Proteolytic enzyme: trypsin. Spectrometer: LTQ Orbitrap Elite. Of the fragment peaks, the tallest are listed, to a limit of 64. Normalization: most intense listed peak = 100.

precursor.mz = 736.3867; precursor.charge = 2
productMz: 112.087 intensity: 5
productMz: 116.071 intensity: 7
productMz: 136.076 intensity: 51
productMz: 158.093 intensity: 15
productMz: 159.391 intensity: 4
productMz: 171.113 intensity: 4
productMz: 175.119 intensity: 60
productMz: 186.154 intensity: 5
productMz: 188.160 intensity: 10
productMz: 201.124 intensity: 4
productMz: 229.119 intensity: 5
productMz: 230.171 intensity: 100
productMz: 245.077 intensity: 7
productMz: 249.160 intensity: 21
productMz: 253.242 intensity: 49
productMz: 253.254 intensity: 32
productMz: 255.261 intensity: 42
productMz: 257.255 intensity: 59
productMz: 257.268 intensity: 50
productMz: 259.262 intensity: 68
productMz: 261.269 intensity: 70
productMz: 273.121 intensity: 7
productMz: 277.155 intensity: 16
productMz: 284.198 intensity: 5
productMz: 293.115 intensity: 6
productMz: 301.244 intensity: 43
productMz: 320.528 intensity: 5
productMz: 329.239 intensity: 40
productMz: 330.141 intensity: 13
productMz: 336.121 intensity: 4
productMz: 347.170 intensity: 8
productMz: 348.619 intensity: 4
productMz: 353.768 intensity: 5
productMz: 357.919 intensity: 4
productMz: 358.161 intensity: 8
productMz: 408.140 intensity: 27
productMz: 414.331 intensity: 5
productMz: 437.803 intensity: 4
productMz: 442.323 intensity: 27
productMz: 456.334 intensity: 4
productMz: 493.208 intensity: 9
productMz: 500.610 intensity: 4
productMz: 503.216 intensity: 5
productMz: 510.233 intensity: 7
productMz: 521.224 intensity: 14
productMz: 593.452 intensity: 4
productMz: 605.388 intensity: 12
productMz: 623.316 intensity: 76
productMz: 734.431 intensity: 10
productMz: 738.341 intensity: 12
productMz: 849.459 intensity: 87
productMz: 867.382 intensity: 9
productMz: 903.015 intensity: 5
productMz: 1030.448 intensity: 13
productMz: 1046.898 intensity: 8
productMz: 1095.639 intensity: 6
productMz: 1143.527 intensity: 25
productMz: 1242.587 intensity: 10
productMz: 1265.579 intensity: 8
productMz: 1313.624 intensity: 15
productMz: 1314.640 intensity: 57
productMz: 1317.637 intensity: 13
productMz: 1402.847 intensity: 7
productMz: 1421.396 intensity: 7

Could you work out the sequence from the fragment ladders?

The neutral mass of the precursor (m/z 736.3867, 2+) is 1470.759 Da.

Here is the y series, read from the C-terminus and starting from water plus a proton (19.018):
y1 175.119: +156.101 = R
y3 347.170: +172.051 = a gap that could be D + G
y4 510.233: +163.063 = Y
y5 623.316: +113.083 = L/I
y6 738.341: +115.025 = D
y7 867.382: +129.041 = E
y8 1030.448: +163.066 = Y
y9 1143.527: +113.079 = L/I
How far from the last y ion to MH+? 328.24 = V with the terminal +229.16

b ladder as read from the N-terminus, with a proton (1.007) as the base:
b1 329.239: +328.232 = V with the terminal +229.16
b2 442.323: +113.084 = L/I
b3 605.388: +163.065 = Y
b4 734.431: +129.043 = E
b5 849.459: +115.028 = D

Sequence with mass gaps: (tmt)-VLYEDLY<gap 172.051>R. L stands for leucine or isoleucine, which have the same mass.

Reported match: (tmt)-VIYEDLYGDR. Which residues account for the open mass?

GD weighs 172.048, for the gap of 172.051.
Peptide mass: 1470.756 Da (calculated).

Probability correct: 0.99
Peak assignments: 112.087 (imm(R-17)) | 136.076 (imm(Y)) | 158.093 (y1-17) | 175.119 (y1) | 230.171 (whole tag) | 273.121 (y2-17) | 301.244 (a1) | 329.239 (b1) | 330.141 (y3-17) | 336.121 (int(YGD)) | 347.170 (y3) | 358.161 (int(EDL)) | 408.140 (int(YED)) | 414.331 (a2) | 442.323 (b2) | 493.208 (y4-17) | 510.233 (y4) | 521.224 (int(IYED)) | 605.388 (b3) | 623.316 (y5) | 734.431 (b4) | 738.341 (y6) | 849.459 (b5) | 867.382 (y7) | 1030.448 (y8) | 1143.527 (y9)